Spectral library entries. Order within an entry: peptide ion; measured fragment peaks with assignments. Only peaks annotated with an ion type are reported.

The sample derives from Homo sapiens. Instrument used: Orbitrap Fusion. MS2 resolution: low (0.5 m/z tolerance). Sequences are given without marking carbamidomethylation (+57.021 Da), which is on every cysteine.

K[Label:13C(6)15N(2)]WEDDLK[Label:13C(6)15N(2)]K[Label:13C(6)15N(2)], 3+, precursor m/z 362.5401
137.13, int 100.0 y1-H2O+;
155.11, int 23.3 y1+;
159.02, int 34.9 immonium W;
273.19, int 13.7 y2-H2O+;
291.21, int 18.0 y2+;
305.16, int 9.1 b2-H2O+;
404.33, int 6.2 y3+
Assignment confidence: 85%